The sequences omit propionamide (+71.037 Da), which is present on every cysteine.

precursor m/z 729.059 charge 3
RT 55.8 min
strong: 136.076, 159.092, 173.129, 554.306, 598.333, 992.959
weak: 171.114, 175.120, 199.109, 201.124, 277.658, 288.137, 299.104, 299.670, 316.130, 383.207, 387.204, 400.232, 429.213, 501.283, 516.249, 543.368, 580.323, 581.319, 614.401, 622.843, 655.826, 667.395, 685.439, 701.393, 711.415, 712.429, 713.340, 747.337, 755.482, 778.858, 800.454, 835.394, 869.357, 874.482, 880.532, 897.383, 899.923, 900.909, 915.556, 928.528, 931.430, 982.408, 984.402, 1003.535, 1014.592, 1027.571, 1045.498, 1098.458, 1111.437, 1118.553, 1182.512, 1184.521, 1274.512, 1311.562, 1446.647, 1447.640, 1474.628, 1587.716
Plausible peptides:
* TPGFTGADLANLVNEAALLAAR (confidence 90%)
Modified residues: none
Share of listed intensity explained: 10%
Backbone bonds with an ion: 8 of 21
Measured neutral mass: 2184.155 Da
Residues whose order the peaks leave open: T1-P2, G3-D8, L9-N11, L12-V13, N14-E15, L18-A21
Peak identities: 171.114 (a(2)) | 175.120 (y(1)) | 199.109 (b(2)) | 543.368 (y(5)) | 614.401 (y(6)) | 685.439 (y(7)) | 711.415 (y(14)-NH3++) | 747.337 (b(8)) | 928.528 (y(9)) | 1045.498 (b(11))

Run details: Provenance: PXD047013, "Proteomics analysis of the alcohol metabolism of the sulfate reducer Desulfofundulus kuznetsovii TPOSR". The origin of the sample is Desulfofundulus sp. TPOSR. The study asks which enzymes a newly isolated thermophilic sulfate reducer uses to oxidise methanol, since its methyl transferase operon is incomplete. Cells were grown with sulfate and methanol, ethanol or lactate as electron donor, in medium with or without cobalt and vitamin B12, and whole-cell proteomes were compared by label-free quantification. Digested with trypsin. MS/MS on Orbitrap Exploris 480, fragmentation by HCD.